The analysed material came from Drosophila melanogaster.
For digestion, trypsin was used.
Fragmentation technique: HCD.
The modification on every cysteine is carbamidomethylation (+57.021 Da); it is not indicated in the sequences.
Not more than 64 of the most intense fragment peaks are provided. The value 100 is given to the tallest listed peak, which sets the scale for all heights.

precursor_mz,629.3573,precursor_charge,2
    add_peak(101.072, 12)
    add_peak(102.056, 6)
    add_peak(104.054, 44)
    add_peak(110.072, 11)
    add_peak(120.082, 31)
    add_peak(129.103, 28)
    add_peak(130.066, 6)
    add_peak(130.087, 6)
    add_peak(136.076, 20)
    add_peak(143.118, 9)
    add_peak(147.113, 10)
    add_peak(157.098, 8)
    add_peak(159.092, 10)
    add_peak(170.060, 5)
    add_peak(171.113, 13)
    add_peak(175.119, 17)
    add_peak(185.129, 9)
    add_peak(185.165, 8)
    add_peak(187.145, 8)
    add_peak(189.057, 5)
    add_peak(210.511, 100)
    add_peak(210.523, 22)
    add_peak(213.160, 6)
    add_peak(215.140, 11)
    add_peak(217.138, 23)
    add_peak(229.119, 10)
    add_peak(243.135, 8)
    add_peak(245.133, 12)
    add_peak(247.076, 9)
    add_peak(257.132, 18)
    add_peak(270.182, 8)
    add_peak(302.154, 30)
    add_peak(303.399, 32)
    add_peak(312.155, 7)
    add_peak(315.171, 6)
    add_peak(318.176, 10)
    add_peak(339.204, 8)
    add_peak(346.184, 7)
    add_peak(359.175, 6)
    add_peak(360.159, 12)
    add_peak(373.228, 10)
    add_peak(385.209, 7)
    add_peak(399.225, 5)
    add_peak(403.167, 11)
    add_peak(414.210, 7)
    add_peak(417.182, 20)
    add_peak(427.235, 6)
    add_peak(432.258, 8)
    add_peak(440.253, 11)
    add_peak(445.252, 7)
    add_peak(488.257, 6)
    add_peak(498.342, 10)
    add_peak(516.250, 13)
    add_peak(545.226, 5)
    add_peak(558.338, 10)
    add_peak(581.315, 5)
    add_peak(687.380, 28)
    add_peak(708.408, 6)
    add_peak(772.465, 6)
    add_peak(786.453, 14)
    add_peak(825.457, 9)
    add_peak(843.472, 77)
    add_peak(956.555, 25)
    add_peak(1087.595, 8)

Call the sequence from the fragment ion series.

The 2+ precursor at m/z 629.3573 corresponds to a neutral mass of 1256.700 Da.

y ions: C-terminus first, starting mass water plus a proton (19.018):
y1 175.119: +156.101 = R
y3 346.184: +171.065 = maybe G + N; order not shown
y4 445.252: +99.068 = V
y5 558.338: +113.086 = L/I
y6 687.380: +129.042 = E
y7 786.453: +99.073 = V
y8 843.472: +57.019 = G
y9 956.555: +113.083 = L/I
y10 1087.595: +131.040 = M
What is left from the last y ion to MH+: 170.11 = maybe A + V, or G + L/I; order not shown

b fragments, read from the N-terminus, starting with one proton (1.007):
b2 171.113: +170.106 = maybe A + V, or G + L/I; order not shown
b3 302.154: +131.041 = M

Partial sequence: <170.106>MLGVELV<171.065>R. Each L may be isoleucine.

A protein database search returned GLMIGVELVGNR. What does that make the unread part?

GL weighs 170.106, for the gap of 170.106.
GN weighs 171.064, for the gap of 171.065.
Total: 1256.691 Da calculated, 1256.700 Da from the precursor.

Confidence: very high, 99%
Assigned peaks: E immonium at 102.056, M immonium at 104.054, a2 at 143.118, b2 at 171.113, y1 at 175.119, int IGV at 270.182, b3 at 302.154, y3 at 346.184, int IGVE at 399.225, y4 at 445.252, y5 at 558.338, y6 at 687.380, y7 at 786.453, y8-H2O at 825.457, y8 at 843.472, y9 at 956.555, y10 at 1087.595